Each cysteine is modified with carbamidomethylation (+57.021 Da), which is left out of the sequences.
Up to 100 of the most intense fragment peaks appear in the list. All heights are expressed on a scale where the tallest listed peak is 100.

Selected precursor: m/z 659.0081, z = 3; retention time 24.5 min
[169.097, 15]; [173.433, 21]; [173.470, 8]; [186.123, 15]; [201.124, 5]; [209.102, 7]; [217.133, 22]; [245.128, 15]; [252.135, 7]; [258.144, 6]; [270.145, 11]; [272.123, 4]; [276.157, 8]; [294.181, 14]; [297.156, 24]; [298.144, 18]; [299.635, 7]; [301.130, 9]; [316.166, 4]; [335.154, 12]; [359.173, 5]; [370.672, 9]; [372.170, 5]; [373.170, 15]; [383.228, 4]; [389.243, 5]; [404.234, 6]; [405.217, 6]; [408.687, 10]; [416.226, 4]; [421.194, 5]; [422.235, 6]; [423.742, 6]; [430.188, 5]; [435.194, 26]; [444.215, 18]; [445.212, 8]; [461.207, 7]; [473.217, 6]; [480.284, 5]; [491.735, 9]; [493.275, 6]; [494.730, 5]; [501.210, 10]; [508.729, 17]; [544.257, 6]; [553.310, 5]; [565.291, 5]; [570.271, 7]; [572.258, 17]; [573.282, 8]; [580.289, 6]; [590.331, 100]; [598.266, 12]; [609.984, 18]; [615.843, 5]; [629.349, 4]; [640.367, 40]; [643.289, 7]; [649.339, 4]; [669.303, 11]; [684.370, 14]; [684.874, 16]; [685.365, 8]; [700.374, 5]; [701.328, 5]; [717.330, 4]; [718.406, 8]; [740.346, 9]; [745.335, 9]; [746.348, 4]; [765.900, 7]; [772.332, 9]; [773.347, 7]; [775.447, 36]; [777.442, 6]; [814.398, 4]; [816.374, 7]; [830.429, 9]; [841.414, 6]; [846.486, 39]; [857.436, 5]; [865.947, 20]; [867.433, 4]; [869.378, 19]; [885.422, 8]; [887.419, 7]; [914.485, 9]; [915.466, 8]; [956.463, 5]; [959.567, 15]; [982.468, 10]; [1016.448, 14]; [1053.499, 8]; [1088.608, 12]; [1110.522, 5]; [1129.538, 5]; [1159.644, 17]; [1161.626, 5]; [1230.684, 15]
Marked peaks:
- int(PA), 169.10
- int(GK), 186.12
- int(HA), 209.10
- a(2)+, 217.13
- b(2)+, 245.13
- int(AAE), 272.12
- y(2)+, 294.18
- int(PAQ), 297.16
- int(YH), 301.13
- b(3)+, 316.17
- b(6)++, 373.17
- y(3)-NH3+, 405.22
- b(7)++, 408.69
- y(3)+, 422.24
- y(8)++, 423.74
- b(8)-H2O++, 435.19
- b(4)+, 445.21
- int(PAEY), 461.21
- y(9)++, 480.28
- y(4)+, 493.28
- int(AEYH), 501.21
- b(9)++, 508.73
- y(5)+, 590.33
- int(PAEYH), 598.27
- y(17)+++, 609.98
- y(12)++, 615.84
- int(PAEYHA), 669.30
- y(13)++, 684.37
- y(13)++ isotope, 684.87
- b(6)+, 745.34
- y(14)++, 765.90
- y(7)+, 775.45
- b(7)+, 816.37
- y(15)++, 830.43
- b(16)++, 841.41
- y(8)+, 846.49
- y(16)-NH3++, 857.44
- y(16)++, 865.95
- b(8)-H2O+, 869.38
- b(8)+, 887.42
- y(17)++, 914.49
- y(9)+, 959.57
- b(9)+, 1016.45
- y(10)+, 1088.61
- b(10)+, 1129.54
- y(11)+, 1159.64
- y(12)+, 1230.68
Possible identities: {"FPAEYHAAELAGKPAQFK": "99%"}
Modified residues: none
Chemical formula: C93H135N23O25
Calculated monoisotopic mass: 1973.9999 Da
Precursor error: +1.3 ppm
Intensity explained: 62%
Backbone bonds with an ion: 15 of 17
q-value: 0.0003
Protein's organism: Fusobacterium nucleatum
Observed mass: 1974.002 Da
Order taken from the database: G12-K13, F17-K18

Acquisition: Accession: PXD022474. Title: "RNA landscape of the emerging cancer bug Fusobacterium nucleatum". Sample: Fusobacterium nucleatum subsp. nucleatum ATCC 23726. The peptides result from digestion with trypsin. Fragmentation was carried out by HCD, with Orbitrap Fusion as the instrument.